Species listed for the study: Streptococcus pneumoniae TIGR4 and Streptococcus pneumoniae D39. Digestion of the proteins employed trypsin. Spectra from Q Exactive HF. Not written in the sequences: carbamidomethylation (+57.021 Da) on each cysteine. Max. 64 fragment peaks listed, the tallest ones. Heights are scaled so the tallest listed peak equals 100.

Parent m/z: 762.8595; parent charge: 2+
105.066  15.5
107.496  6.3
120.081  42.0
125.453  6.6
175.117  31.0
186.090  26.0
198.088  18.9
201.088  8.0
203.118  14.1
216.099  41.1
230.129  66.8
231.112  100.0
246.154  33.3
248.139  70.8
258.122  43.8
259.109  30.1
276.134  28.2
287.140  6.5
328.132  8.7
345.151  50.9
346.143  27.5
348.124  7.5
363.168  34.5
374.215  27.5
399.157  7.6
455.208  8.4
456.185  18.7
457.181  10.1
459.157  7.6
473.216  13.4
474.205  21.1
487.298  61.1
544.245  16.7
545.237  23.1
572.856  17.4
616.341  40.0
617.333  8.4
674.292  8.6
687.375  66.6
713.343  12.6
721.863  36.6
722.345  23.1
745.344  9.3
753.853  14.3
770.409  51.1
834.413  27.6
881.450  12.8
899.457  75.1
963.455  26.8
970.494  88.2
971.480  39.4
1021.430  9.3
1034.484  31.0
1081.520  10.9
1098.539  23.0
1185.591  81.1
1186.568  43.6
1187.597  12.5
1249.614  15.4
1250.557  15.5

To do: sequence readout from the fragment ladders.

The precursor ion at m/z 762.8595 carries charge 2+, so its neutral mass is 1523.704 Da.

Reading from the C-terminal end, the y series starts at water plus a proton (19.018):
y1 175.117: +156.099 = R
y2 246.154: +71.037 = A
y3 374.215: +128.061 = Q
y4 487.298: +113.083 = L/I
y5 616.341: +129.043 = E
y6 687.375: +71.034 = A
y7 834.413: +147.038 = M(+15.99)
y8 963.455: +129.042 = E
y9 1034.484: +71.029 = A
The gap from the last y ion to the whole peptide (MH+) is 490.23, which corresponds to an unresolved gap

From the N-terminus, the b series, with one proton (1.007) as its origin:
b2 276.134: +275.127 = perhaps F + Q, or K + M(+15.99) (order unknown)
b3 363.168: +87.034 = S

b 363.168 plus y 1034.484 differs from the neutral mass plus two protons by 128.07 = Q

These steps get as far as [275.127]SQAEM(+15.99)AELQAR, leaving the gaps open. Mass does not tell L from I, so L stands for either.

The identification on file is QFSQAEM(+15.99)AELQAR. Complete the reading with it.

275.127: QF, 275.127 by calculation
Calculated mass 1523.704 Da; observed 1523.704 Da.

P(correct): 99%
Assigned peaks:
- 120.081: immonium F
- 175.117: y1
- 198.088: internal SQ-H2O
- 201.088: internal AE
- 216.099: internal SQ
- 246.154: y2
- 248.139: a2
- 258.122: b2-H2O
- 259.109: b2-NH3
- 276.134: b2
- 345.151: b3-H2O
- 346.143: b3-NH3
- 348.124: internal AEM(+15.99)
- 363.168: b3
- 374.215: y3
- 473.216: b4-H2O
- 487.298: y4
- 544.245: b5-H2O
- 545.237: b5-NH3
- 616.341: y5
- 687.375: y6
- 753.853: parent-H2O^2+
- 770.409: y7-CH4SO
- 834.413: y7
- 899.457: y8-CH4SO
- 963.455: y8
- 970.494: y9-CH4SO
- 1034.484: y9
- 1185.591: y11-CH4SO